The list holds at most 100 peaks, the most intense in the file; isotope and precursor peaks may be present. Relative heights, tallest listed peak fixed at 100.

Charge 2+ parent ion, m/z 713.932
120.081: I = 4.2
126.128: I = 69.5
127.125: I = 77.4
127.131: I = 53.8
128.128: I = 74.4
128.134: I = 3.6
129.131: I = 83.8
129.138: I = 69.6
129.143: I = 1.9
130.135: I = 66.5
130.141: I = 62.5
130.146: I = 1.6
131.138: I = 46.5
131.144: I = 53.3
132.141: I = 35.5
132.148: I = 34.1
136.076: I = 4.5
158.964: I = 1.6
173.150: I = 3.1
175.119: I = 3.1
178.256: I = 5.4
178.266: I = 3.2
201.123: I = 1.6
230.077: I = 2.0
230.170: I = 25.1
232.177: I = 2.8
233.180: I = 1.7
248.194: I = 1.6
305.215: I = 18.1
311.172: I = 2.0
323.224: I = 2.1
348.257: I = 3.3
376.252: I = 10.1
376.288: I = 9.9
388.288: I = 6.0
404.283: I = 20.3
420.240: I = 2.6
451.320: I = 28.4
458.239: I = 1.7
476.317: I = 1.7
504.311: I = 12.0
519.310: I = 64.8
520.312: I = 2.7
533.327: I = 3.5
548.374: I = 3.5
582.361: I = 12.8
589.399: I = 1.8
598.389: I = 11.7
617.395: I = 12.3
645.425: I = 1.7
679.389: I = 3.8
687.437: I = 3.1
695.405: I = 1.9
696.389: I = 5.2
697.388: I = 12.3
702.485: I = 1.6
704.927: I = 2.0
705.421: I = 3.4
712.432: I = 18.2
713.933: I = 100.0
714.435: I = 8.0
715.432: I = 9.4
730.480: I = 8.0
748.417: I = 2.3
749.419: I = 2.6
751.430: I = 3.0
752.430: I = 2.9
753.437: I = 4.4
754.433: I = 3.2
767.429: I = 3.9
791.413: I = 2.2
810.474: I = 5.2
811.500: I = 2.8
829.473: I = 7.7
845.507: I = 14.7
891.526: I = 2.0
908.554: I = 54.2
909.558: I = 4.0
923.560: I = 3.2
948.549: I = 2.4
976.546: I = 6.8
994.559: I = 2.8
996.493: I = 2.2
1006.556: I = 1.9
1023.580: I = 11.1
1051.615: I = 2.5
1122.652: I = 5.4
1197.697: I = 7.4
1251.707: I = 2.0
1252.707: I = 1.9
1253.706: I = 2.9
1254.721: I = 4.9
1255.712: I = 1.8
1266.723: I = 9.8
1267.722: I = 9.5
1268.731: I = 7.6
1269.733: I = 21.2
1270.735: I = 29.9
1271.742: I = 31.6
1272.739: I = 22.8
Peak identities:
mz,ion
451.320,y1
582.361,y2
697.388,y3
810.474,y4
923.560,y5
1051.615,y6
376.252,b1
504.311,b2
617.395,b3
730.480,b4
845.507,b5
976.546,b6
348.257,a1
476.317,a2
589.399,a3
702.485,a4
948.549,a6
704.927,p-H2O++
705.421,p-NH3++
713.933,p++
305.215,tag ion
126.128,reporter ion
127.125,reporter ion
127.131,reporter ion
128.128,reporter ion
128.134,reporter ion
129.131,reporter ion
129.138,reporter ion
129.143,reporter ion
130.135,reporter ion
130.141,reporter ion
130.146,reporter ion
131.138,reporter ion
131.144,reporter ion
132.141,reporter ion
132.148,reporter ion
714.435,p++ M+1
Leading candidate: [TMTpro]-AQLIDMK[TMTpro], probability 0.99
Modifications: a TMTpro tag on the N-terminus and a TMTpro tag on K7; Theoretical neutral mass: 1425.8511 Da; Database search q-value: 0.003; Organism: Mus musculus; Precursor neutral mass: 1425.849 Da
Further peaks fit a co-eluting peptide: [TMTpro]-VDPVNFK[TMTpro] [z=2] - b2 519.310, y2 598.389, y3 712.432, b4 715.432, y4 811.500, b5 829.473, y5 908.554, y6 1023.580

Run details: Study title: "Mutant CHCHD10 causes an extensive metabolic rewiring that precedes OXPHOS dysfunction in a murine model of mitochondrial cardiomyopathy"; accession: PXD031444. Species: Mus musculus. Experimental condition: material: heart. Enzyme: trypsin. Recorded with HCD fragmentation (instrument: Orbitrap Fusion Lumos).